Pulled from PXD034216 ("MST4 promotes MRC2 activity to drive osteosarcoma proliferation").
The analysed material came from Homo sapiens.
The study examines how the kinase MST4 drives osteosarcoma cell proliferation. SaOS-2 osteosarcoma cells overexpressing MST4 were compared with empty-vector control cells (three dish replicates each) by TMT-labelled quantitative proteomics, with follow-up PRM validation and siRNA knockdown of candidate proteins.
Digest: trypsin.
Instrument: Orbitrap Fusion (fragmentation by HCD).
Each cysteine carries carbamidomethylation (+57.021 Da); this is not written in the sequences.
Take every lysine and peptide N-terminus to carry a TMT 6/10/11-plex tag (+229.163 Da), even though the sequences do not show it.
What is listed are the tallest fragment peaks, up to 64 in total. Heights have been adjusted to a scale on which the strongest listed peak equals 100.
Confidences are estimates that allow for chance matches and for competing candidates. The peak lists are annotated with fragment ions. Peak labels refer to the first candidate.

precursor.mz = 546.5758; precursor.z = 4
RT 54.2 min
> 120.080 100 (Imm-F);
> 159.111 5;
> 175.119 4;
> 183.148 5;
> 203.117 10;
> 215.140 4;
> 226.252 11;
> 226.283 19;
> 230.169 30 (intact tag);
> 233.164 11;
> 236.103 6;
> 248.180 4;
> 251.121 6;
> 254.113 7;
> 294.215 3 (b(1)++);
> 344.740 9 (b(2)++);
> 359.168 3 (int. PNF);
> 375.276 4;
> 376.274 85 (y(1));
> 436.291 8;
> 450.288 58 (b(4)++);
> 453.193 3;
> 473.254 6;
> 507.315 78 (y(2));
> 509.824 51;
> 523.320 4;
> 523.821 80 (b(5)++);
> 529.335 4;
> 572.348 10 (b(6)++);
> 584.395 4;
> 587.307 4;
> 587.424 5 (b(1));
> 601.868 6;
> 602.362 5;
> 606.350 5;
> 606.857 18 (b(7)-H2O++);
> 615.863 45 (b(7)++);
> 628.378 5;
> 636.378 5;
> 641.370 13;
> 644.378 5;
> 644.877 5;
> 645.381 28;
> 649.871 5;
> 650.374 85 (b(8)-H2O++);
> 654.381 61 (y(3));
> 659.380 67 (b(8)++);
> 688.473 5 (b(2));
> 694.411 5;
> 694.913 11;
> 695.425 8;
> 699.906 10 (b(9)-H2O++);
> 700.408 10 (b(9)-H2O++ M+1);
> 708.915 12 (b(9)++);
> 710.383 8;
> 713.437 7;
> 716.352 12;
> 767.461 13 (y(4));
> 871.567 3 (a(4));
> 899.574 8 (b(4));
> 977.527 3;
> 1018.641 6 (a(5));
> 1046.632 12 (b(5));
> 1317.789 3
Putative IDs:
1) KTPNFPSSVLFMK: 99%
Precursor mass error: -2.4 ppm
Explained intensity: 72%
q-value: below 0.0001
Protein match: Myoferlin (MYOF, Q9NZM1)
Taxon: Homo sapiens
Observed mass: 2182.274 Da
Residues whose order the peaks leave open: P3-N4